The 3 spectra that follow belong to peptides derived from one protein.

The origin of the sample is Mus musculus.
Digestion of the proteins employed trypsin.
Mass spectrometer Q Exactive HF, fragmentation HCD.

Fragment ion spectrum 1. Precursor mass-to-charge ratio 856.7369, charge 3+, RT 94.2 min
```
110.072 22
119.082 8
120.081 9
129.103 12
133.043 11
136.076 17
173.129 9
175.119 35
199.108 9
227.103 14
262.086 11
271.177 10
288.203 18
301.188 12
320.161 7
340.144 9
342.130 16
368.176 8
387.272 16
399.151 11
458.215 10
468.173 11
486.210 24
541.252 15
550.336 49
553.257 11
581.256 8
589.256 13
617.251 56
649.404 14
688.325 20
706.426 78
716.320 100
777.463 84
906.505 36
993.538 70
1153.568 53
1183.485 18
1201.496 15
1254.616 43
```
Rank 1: YNAHMVPEDGSLTC[Carbamidomethyl]SEAGVYVLR
How sure: confident
Fragment annotation:
175.119 y1
288.203 y2
387.272 y3
550.336 y4
649.404 y5
706.426 y6
777.463 y7
906.505 y8
993.538 y9
1153.568 y10
1254.616 y11
486.210 b4
617.251 b5
716.320 b6
1201.496 b11
271.177 y2-NH3
1183.485 b11-H2O
458.215 a4
589.256 a5
688.325 a6
199.108 int. PE-CO
227.103 int. PE
262.086 int. TC[Carbamidomethyl]
320.161 int. GVY
340.144 int. AHM
342.130 int. PED
368.176 int. HMV
399.151 int. PEDG
110.072 H immonium
133.043 C(cam) immonium
136.076 Y immonium

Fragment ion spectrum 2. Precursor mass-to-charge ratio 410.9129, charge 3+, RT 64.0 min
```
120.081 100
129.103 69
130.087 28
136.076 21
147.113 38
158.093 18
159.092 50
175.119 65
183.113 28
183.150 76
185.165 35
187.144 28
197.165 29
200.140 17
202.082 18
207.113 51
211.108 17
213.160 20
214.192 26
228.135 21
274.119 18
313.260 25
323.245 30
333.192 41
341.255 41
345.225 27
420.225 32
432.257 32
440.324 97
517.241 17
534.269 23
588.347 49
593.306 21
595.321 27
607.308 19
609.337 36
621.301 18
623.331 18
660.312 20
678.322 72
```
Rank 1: KIVVLGSNSWK
How sure: confident
Fragment annotation:
147.113 y1
333.192 y2
420.225 y3
534.269 y4
621.301 y5
678.322 y6
341.255 b3
440.324 b4
129.103 y1-H2O
130.087 y1-NH3
517.241 y4-NH3
660.312 y6-H2O
323.245 b3-H2O
214.192 a2
313.260 a3
159.092 W immonium

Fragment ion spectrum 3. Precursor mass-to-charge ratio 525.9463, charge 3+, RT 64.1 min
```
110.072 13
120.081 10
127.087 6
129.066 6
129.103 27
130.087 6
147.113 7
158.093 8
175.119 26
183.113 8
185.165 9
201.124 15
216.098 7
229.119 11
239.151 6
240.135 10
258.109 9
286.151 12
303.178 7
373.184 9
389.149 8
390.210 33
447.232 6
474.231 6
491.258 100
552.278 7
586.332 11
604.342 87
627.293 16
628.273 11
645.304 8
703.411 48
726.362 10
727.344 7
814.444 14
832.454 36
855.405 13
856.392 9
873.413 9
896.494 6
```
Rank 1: QKAGEMVEVLTSQR
How sure: confident
Fragment annotation:
175.119 y1
303.178 y2
390.210 y3
491.258 y4
604.342 y5
703.411 y6
832.454 y7
645.304 b6
873.413 b8
158.093 y1-NH3
286.151 y2-NH3
373.184 y3-NH3
474.231 y4-NH3
586.332 y5-H2O
814.444 y7-H2O
239.151 b2-H2O
240.135 b2-NH3
627.293 b6-H2O
628.273 b6-NH3
726.362 b7-H2O
727.344 b7-NH3
855.405 b8-H2O
856.392 b8-NH3
129.066 int. AG
201.124 int. VE-CO
216.098 int. SQ
229.119 int. VE
258.109 int. AGE
389.149 int. AGEM

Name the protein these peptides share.
SEC14-like 3 (S. cerevisiae) (Sec14l3, Q5SQ27).

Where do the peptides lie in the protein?
KIVVLGSNSWK (216-226), QKAGEMVEVLTSQR (329-342), YNAHMVPEDGSLTCSEAGVYVLR (343-365).

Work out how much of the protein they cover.
Out of 401 residues, 48; that is 12%.